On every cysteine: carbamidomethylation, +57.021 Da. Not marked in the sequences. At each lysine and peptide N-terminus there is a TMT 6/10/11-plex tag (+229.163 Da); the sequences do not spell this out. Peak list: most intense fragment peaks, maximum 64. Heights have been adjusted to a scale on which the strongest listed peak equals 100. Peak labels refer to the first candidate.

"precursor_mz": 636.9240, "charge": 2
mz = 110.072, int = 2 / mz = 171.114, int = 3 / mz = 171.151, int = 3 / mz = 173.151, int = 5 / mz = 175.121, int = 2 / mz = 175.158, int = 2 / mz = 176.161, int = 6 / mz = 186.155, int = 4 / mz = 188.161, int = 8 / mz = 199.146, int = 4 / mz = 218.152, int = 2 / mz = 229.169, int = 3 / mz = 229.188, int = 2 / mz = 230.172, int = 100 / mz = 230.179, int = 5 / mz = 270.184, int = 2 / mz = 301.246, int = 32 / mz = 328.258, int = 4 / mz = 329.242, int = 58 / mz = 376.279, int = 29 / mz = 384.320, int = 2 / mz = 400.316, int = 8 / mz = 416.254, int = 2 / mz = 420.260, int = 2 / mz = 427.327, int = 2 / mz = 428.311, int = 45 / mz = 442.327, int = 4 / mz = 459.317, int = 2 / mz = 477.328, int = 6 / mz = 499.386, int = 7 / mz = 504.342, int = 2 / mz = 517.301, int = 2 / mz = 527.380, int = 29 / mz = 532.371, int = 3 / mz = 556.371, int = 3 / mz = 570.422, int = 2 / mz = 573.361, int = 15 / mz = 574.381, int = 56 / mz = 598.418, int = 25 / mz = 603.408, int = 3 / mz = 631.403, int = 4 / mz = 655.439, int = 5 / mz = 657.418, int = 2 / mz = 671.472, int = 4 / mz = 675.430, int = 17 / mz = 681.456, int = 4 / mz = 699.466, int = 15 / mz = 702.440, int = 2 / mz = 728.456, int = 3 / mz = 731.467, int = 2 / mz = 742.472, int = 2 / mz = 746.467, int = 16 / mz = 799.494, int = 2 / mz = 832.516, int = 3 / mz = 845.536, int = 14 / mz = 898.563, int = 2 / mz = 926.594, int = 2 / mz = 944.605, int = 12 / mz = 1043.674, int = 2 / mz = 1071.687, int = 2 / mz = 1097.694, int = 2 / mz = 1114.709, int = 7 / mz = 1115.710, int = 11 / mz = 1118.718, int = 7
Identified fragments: 376.279 is y_1 +K, 477.328 is y_2 +T, 574.381 is y_3 +P, 675.430 is y_4 +T, 746.467 is y_5 +A, 845.536 is y_6 +V, 944.605 is y_7 +V, 329.242 is b_1 +V, 428.311 is b_2 +V, 527.380 is b_3 +V, 598.418 is b_4 +A, 699.466 is b_5 +T, 459.317 is y_2-18, 556.371 is y_3-18, 657.418 is y_4-18, 728.456 is y_5-18, 926.594 is y_7-18, 681.456 is b_5-18, 301.246 is a_1, 400.316 is a_2, 499.386 is a_3, 570.422 is a_4, 671.472 is a_5, 171.114 is int. VA, 171.151 is int. VV-28, 199.146 is int. VV, 270.184 is int. VVA, 230.172 is tag ion
Shortlist:
#1 VVVATPTK: 0.99
PTMs: only the fixed ones; Formula: C53[13C]8H107N11[15N]2O15; Theoretical neutral mass: 1271.8219 Da; Organism: Desulfitobacterium hafniense; Neutral mass: 1271.833 Da; Residues the ladder does not order: none

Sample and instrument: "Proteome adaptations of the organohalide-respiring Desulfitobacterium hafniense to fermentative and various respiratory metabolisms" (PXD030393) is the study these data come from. The sample comes from Desulfitobacterium hafniense DCB-2. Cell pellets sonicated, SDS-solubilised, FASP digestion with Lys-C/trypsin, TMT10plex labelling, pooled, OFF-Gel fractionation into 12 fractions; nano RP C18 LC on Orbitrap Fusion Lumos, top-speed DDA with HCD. Sample details: strain: DCB-2; material: cells; extract: OFF-Gel peptide fraction; fraction: 12. Proteolysis was carried out with trypsin. The mass spectrometer used was Orbitrap Fusion Lumos, with HCD as the fragmentation method.